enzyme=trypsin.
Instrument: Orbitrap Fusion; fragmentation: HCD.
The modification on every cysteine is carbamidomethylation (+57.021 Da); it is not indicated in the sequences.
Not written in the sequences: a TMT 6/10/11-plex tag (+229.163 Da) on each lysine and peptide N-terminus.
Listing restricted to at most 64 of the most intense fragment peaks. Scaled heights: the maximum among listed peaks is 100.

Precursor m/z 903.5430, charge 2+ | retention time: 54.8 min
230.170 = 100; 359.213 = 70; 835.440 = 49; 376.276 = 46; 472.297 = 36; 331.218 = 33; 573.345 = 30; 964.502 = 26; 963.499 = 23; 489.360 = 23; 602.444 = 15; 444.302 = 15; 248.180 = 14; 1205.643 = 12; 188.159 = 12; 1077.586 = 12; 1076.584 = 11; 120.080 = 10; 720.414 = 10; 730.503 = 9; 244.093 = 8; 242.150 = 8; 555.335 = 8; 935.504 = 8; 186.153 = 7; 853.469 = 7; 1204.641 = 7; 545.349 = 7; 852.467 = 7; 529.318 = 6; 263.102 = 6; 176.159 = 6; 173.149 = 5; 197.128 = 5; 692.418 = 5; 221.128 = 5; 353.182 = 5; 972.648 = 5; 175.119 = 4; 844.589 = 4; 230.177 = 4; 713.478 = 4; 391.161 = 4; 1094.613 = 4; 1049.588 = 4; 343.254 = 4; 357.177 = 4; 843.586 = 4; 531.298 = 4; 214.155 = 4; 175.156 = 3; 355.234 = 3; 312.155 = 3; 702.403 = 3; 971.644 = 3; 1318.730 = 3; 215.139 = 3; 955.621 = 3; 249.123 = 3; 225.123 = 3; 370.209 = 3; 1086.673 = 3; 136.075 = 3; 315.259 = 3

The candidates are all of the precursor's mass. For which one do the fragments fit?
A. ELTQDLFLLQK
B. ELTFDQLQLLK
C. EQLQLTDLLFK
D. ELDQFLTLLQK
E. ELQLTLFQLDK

Chosen: B (ELTFDQLQLLK). Matched b and y ions by option: 6 for A, 15 for B, 2 for C, 5 for D and 3 for E.

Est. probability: 99%
Ion assignments:
120.080  immonium F
197.128  internal LT-18
214.155  internal QL-28
215.139  internal LT
221.128  internal TF-28
230.170  tag ion
242.150  internal QL
244.093  internal DQ
249.123  internal TF
263.102  internal FD
331.218  a1
355.234  internal LQL
357.177  internal DQL
359.213  b1
370.209  internal QLQ
376.276  y1
391.161  internal FDQ
444.302  a2
472.297  b2
489.360  y2
545.349  a3
555.335  b3-18
573.345  b3
602.444  y3
692.418  a4
702.403  b4-18
713.478  y4-17
720.414  b4
730.503  y4
835.440  b5
843.586  y5
935.504  a6
963.499  b6
964.502  b6 isotope
971.644  y6
1076.584  b7
1077.586  b7 isotope
1086.673  y7
1204.641  b8